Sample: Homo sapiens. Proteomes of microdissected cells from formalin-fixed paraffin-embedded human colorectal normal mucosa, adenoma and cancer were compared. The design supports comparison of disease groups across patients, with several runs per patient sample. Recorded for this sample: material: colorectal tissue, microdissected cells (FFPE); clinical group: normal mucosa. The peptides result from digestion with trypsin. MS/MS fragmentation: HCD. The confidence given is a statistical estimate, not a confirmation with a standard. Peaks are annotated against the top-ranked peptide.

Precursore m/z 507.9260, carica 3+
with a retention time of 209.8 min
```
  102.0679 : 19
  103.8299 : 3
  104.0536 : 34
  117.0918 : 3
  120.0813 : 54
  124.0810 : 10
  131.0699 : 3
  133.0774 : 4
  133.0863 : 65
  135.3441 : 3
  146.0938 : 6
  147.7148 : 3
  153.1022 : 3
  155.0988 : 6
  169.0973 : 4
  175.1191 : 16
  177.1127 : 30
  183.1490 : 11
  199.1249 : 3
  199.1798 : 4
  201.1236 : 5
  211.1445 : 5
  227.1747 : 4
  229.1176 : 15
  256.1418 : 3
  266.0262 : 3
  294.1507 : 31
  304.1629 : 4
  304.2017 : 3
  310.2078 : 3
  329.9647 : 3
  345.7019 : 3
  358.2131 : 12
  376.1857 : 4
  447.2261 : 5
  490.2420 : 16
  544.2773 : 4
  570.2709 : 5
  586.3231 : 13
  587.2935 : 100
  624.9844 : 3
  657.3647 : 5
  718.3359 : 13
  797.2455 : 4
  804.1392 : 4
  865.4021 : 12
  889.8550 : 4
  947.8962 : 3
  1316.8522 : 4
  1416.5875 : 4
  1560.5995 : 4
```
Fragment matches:
- 175.1191: y1+
- 304.1629: y2+
- 490.2420: y3+
- 587.2935: y4+
- 294.1507: y4++
- 718.3359: y5+
- 865.4021: y6+
- 229.1176: b2+
- 376.1857: b3+
- 447.2261: b4+
- 544.2773: b5+
- 657.3647: b6+
- 570.2709: y4-NH3+
- 201.1236: a2+
- 169.0973: int AP
- 183.1490: int PL-CO
- 211.1445: int PL
- 358.2131: int PLF
- 104.0536: imm. M
- 120.0813: imm. F
Peptide: VEFAPLFMPWER
Confidence in the match: 99%
Chemical formula: C74H104N16O17S
Monoisotopic mass: 1520.7486 Da
Precursor mass error: +5.0 ppm
Explained intensity: 61%
Backbone bonds with an ion: 10 of 11
Protein: 2-acylglycerol O-acyltransferase 2 (MOGAT2, Q3SYC2)
Organism: Homo sapiens
Order not shown by the fragments: V1-E2